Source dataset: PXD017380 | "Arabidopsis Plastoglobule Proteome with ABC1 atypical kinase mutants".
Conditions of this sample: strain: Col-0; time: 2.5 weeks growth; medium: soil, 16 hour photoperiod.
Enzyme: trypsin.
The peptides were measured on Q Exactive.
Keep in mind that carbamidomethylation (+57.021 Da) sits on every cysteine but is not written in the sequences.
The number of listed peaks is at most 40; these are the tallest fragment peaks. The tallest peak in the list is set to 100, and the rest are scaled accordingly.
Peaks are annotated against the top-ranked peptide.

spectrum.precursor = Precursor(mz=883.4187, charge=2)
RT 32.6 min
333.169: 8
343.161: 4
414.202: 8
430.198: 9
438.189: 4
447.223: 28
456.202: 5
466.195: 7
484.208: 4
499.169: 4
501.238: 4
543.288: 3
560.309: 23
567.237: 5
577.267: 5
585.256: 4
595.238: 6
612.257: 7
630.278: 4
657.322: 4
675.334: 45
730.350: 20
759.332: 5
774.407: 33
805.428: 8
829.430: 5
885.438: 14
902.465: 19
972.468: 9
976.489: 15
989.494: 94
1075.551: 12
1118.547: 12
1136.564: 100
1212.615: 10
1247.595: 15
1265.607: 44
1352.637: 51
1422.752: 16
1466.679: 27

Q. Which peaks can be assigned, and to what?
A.
447.223	y_4
560.309	y_5 +I
675.334	y_6 +D
774.407	y_7 +V
902.465	y_8 +Q
989.494	y_9 +S
1136.564	y_10 +F
1265.607	y_11 +E
1352.637	y_12 +S
1466.679	y_13 +N
414.202	b_4
501.238	b_5 +S
630.278	b_6 +E
430.198	y_4-NH3
543.288	y_5-NH3
657.322	y_6-H2O
885.438	y_8-NH3
972.468	y_9-NH3
1118.547	y_10-H2O
1247.595	y_11-H2O
484.208	b_5-NH3
612.257	b_6-H2O
759.332	b_7-H2O
343.161	int QVD

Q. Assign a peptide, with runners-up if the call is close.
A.
  LGENSEFSQVDINDAK (prob. 99%)

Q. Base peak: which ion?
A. Peak m/z 1136.564 -> y_10: the last 10 residues (FSQVDINDAK), charge 1+.

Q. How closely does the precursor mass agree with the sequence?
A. That is an error of +3.5 ppm, since the calculated m/z is 883.4156.

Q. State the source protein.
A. At1g50450/F11F12_20 (At1g50450, Q94BZ0), residues 84 to 99 (shared; other genes: 2).

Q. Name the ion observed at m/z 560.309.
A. Peak at m/z 560.309, assigned y_5: the last 5 residues (INDAK), charge 1+.